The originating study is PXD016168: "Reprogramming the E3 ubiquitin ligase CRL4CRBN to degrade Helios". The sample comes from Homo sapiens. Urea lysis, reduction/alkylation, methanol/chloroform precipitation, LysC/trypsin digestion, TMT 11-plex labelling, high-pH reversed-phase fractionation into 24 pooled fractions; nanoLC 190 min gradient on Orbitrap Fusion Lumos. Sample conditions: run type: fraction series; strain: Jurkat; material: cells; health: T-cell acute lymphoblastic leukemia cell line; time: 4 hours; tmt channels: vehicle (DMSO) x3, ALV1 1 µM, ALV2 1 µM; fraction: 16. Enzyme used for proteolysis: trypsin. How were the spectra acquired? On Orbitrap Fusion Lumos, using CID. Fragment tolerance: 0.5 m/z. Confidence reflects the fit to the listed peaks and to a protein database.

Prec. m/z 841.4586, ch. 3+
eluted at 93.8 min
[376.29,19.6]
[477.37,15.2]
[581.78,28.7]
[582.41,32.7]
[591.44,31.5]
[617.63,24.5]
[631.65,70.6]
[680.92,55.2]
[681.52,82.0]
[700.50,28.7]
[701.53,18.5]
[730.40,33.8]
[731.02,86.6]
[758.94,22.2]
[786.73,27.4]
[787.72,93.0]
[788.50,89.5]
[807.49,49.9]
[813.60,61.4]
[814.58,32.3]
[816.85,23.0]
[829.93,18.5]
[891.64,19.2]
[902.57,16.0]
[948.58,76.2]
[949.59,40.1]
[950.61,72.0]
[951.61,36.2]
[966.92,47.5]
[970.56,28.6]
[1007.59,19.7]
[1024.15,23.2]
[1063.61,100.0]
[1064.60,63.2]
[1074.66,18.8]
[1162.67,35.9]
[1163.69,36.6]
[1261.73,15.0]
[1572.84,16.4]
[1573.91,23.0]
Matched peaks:
  376.29 y1+
  581.78 y9++ or b9++
  591.44 y3+
  631.65 y10++ or b10++
  680.92 y11++ or b11++
  700.50 b5+
  807.49 b14-H2O++
  813.60 b6+
  814.58 b6+ isotope
  816.85 b14++
  891.64 y6+
  948.58 y7+
  949.59 y7+ isotope
  950.61 b7+
  951.61 b7+ isotope
  966.92 b17++
  1063.61 y8+
  1064.60 y8+ isotope
  1162.67 y9+ or b9+
  1261.73 y10+ or b10+
  1572.84 y13+
Candidates:
  [TMT6plex]-SLGNVIHPDVVVN[Deamidated]GGQDQSK[TMT6plex] (prob. 90%)
Calculated mass: 2521.3542 Da
Error: -0.1 ppm
Intensity explained: 57%
Backbone bonds with an ion: 8 of 19
Source protein: Isoleucine--tRNA ligase, mitochondrial (IARS2, Q9NSE4)
Location: 668-687
Organism: Homo sapiens
Measured neutral mass: 2521.354 Da